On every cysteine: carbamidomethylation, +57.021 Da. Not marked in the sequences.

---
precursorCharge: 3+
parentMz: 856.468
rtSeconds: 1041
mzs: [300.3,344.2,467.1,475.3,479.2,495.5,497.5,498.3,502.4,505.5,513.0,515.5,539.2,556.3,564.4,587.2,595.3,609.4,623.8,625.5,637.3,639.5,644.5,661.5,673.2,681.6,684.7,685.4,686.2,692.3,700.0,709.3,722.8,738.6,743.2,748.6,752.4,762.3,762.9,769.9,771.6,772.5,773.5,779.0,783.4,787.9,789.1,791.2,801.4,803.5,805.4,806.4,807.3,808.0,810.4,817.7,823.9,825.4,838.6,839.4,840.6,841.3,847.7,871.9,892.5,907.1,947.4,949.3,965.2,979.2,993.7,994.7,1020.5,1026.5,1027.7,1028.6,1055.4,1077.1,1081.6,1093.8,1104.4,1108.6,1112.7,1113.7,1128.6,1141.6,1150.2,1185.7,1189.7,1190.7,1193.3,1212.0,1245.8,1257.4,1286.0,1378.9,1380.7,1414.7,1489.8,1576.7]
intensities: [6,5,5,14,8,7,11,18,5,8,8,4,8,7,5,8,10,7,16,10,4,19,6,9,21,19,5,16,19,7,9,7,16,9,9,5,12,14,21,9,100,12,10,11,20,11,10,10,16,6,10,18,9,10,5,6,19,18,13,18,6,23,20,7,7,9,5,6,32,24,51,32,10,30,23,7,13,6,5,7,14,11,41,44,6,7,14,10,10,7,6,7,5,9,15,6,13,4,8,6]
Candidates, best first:
- GKGTPSTGTAPAPGPTPVPASVPRPAAK (confidence 0.90)
Mods: none
Formula: C113H187N33O35
Backbone bonds with an ion: 8 of 27
Organism: Rattus norvegicus
Stretches of unproven order: G1-T4, P5-S6, T7-A12, P13-T16, P17-V18, P19-A20, S21-V22, P23-A27
Identified fragments: 825.4 -> y8; 993.7 -> y10; 497.5 -> y10^2; 1189.7 -> y12; 595.3 -> y12^2; 771.6 -> y16^2; 1020.5 -> y22^2; 1112.7 -> y24^2; 344.2 -> b4; 1026.5 -> b12; 787.9 -> b18^2; 871.9 -> b20^2; 965.2 -> b22^2; 808.0 -> b27^3; 841.3 -> b10-NH3; 779.0 -> b18-H2O^2; 639.5 -> y6 or b15^2; 686.2 -> b8 or y14-NH3^2; 738.6 -> y7 or b17^2; 994.7 -> y10 M+1; 1027.7 -> b12 M+1; 1190.7 -> y12 M+1

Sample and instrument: Sampled organism(s): Rattus norvegicus. Proteins were proteolysed with trypsin. Acquired on LTQ Orbitrap Velos. Expect fragment mass errors of up to 0.5 m/z.